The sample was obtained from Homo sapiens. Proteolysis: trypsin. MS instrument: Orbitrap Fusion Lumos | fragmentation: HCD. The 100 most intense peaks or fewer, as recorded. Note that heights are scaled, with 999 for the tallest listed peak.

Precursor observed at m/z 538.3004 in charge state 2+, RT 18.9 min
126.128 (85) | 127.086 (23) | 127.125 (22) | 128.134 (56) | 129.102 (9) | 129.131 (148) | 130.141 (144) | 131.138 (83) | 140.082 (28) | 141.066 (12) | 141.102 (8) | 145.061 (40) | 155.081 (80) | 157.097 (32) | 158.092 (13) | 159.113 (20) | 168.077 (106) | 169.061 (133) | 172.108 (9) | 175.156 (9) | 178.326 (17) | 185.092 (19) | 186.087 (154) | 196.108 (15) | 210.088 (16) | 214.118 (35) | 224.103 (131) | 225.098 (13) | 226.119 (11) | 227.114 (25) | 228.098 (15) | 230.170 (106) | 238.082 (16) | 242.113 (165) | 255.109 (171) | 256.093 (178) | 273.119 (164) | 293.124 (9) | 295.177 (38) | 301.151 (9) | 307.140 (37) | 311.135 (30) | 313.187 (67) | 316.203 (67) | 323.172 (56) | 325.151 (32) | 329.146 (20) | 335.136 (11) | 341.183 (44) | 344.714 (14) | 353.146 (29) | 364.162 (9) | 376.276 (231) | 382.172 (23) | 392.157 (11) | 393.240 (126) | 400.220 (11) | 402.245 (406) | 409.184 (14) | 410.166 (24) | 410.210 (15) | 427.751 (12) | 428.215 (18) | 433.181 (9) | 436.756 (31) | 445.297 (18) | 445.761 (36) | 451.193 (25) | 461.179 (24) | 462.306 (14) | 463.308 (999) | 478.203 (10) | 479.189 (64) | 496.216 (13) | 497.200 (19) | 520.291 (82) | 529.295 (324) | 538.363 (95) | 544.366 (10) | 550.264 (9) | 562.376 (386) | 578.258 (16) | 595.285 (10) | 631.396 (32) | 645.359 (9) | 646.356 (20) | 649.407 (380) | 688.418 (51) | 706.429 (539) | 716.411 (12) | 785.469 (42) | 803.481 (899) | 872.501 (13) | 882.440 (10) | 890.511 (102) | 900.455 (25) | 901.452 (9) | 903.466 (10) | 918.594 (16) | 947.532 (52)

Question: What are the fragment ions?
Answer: 376.276 = y1 +K[+229.1629], 463.308 = y2 +S, 562.376 = y3 +V, 649.407 = y4 +S, 706.429 = y5 +G, 803.481 = y6 +P, 402.245 = y6^2, 890.511 = y7 +S, 445.761 = y7^2, 947.532 = y8 +G, 186.087 = b2 +QG, 273.119 = b3 +S, 445.297 = y2-H2O, 544.366 = y3-H2O, 631.396 = y4-H2O, 316.203 = y4-H2O^2, 688.418 = y5-H2O, 344.714 = y5-H2O^2, 785.469 = y6-H2O, 393.240 = y6-H2O^2, 872.501 = y7-H2O, 436.756 = y7-H2O^2, 168.077 = b2-H2O, 169.061 = b2-NH3, 255.109 = b3-H2O, 256.093 = b3-NH3, 353.146 = b4-NH3, 409.184 = b5-H2O, 410.166 = b5-NH3, 496.216 = b6-H2O, 497.200 = b6-NH3, 595.285 = b7-H2O, 158.092 = a2, 529.295 = precursor-H2O^2, 127.086 = internal PG-CO, 145.061 = internal GS, 155.081 = internal PG, 157.097 = internal SP-CO, 185.092 = internal SP, 224.103 = internal GSP-H2O, 242.113 = internal GSP, 329.146 = internal SPGS, 341.183 = internal PGSV, 428.215 = internal PGSVS, 230.170 = whole tag, 126.128 = reporter ion, 127.125 = reporter ion, 128.134 = reporter ion, 129.131 = reporter ion, 130.141 = reporter ion, 131.138 = reporter ion

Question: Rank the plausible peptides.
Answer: QGSPGSVSK[+229.1629]
Estimated confidence: very high, 99%

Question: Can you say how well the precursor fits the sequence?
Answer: By calculation the m/z is 538.3009, which means an error of -0.9 ppm.